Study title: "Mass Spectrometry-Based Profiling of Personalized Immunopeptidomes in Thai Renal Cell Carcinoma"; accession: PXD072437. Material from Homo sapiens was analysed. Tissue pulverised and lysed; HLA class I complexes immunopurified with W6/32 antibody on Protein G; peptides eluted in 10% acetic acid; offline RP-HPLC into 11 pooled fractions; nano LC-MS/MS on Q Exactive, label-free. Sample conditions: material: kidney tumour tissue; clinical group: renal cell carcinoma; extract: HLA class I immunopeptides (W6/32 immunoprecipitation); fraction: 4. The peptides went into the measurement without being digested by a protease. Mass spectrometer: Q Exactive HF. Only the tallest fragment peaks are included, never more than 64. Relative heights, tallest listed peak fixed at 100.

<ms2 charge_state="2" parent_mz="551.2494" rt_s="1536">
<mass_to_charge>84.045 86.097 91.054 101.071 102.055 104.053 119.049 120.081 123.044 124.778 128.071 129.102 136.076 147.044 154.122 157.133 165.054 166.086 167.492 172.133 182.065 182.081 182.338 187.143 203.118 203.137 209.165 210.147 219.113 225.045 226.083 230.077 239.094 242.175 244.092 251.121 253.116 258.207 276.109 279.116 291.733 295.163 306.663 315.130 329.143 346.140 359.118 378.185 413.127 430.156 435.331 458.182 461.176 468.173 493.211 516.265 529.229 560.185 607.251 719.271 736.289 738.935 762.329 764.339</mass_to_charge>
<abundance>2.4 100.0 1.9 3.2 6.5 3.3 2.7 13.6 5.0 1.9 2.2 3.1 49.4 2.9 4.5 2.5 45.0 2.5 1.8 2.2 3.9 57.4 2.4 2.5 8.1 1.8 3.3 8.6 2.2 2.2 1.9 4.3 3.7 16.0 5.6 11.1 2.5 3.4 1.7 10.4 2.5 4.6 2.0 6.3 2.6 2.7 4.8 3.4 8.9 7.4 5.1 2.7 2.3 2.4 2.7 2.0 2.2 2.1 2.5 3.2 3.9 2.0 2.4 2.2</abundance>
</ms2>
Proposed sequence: FMVDNEAIY - 0.99
Chemical formula: C50H72N10O16S; Calculated monoisotopic mass: 1100.4848 Da; Mass error: -0.5 ppm; Share of listed intensity explained: 63%; Cleavages seen: 7 of 8; Neutral mass: 1100.484 Da
Annotated peaks: {"imm(L/I)": 86.097, "y1": 182.081, "imm(Y)": 136.076, "imm(F)": 120.081, "a2": 251.121, "b2": 279.116, "int DNEA": 430.156, "imm(E)": 102.055, "int NEA": 315.130, "int NE": 244.092, "int DNE": 359.118, "y2": 295.163, "int DN": 230.077, "b6": 736.289, "b3": 378.185, "imm(M)": 104.053, "b6-NH3": 719.271, "int MVD": 346.140, "b4": 493.211, "int VDN": 329.143, "b5": 607.251, "imm(E-H2O)": 84.045, "int NE-H2O": 226.083}